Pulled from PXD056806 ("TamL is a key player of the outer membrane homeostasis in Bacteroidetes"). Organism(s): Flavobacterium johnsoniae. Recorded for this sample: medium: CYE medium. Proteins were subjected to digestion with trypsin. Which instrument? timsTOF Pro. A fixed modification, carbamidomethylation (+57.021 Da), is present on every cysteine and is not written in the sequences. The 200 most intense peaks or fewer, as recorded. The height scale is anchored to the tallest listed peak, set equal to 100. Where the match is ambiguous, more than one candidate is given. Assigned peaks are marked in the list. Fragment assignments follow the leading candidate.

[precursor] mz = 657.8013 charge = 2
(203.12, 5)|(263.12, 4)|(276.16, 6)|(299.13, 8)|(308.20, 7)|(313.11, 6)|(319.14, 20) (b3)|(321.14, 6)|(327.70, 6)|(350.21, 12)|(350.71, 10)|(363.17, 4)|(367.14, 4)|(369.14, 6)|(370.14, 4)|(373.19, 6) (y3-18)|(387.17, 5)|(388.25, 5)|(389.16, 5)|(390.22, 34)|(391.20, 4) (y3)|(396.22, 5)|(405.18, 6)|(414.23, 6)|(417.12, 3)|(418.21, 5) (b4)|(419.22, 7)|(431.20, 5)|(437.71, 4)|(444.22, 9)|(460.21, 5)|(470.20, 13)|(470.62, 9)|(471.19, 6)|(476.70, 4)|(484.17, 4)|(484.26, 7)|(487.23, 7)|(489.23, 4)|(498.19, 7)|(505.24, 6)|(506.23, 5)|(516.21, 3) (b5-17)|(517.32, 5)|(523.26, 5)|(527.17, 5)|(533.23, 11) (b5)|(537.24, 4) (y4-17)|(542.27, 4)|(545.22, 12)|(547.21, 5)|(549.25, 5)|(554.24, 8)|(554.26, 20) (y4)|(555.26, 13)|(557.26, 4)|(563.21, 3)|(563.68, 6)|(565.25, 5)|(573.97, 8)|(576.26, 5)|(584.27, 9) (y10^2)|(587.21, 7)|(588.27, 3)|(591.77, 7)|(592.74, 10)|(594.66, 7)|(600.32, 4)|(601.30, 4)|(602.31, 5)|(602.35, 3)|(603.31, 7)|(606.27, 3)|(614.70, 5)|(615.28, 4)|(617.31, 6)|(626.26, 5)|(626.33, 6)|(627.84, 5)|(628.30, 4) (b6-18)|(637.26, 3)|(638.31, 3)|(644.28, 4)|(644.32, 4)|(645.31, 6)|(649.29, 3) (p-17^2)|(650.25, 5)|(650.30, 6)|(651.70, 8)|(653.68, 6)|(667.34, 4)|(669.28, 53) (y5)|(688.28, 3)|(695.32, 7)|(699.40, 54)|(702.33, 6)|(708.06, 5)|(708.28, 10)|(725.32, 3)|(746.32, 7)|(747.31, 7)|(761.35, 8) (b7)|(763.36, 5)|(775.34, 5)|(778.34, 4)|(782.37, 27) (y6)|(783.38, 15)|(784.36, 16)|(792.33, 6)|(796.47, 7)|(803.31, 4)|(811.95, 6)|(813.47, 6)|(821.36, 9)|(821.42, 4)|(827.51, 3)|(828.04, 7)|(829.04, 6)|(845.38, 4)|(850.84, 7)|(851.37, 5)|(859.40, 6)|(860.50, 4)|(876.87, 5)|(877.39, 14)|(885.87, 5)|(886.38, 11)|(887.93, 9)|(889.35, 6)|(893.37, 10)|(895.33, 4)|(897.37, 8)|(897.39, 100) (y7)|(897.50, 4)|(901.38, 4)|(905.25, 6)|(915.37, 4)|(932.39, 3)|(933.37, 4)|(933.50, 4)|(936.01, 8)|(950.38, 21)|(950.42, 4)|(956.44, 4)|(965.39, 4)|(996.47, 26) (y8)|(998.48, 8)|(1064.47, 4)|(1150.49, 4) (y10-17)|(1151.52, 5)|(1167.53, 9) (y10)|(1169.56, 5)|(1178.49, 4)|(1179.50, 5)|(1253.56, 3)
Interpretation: FGNVDIDYDTR - high
Mods: none | Calculated mass: 1313.5888 Da | Mass error: -0.6 ppm | Share of listed intensity explained: 26% | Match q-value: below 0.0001 | Protein's organism: Flavobacterium johnsoniae | Measured neutral mass: 1313.588 Da | Order taken from the database: G2-N3, D9-R11
Likely interfering peptide: FGGKDTDGDGIYDKDDACPDVAGLK (4+), giving b4 390.22, b5 505.24, y6 602.35, y7 699.40, b8 778.34, b9 893.37